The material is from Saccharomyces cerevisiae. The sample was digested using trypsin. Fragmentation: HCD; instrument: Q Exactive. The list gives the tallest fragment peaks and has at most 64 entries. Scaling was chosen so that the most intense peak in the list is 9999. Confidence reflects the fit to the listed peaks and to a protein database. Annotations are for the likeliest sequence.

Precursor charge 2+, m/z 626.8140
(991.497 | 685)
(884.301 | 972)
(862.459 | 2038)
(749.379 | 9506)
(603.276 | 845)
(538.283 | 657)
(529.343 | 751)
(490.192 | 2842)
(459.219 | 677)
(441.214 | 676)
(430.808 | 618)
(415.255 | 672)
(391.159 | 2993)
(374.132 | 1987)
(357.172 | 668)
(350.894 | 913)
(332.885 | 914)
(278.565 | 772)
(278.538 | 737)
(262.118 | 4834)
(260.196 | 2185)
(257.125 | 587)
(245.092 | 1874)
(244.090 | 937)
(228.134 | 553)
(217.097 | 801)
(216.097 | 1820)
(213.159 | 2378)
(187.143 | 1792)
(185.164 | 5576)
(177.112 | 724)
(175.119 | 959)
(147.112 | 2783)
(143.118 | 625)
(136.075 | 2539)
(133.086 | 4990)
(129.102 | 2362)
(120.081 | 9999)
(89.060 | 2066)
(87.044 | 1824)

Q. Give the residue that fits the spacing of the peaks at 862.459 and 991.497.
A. Between the peaks lies a gap of 129.038, matching glutamate (E), for which the residue mass is 129.043.

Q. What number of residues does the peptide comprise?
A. 10 amino acid residues.

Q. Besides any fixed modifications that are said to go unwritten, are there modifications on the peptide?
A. None.

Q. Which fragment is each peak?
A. y1 +K (147.112), y2 +L (260.196), y4 +YD (538.283), y6 +PN (749.379), y7 +L (862.459), y8 +E (991.497), b2 +FN (262.118), b3 +E (391.159), y1-H2O (129.102), b2-NH3 (245.092), b3-NH3 (374.132), int(NE-CO) (216.097), int(NE) (244.090), int(PNYD) (490.192), int(PNYDL) (603.276), immonium F (120.081), immonium Y (136.075)

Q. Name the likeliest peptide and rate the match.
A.
#1 FNELPNYDLK | confident, 99%

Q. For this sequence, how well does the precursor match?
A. -0.1 ppm, based on a calculated m/z of 626.8141.

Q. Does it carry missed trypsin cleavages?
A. None.

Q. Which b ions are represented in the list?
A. b2 and b3.

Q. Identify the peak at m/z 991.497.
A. That peak, m/z 991.497, is y8: the last 8 residues (ELPNYDLK), charge 1+.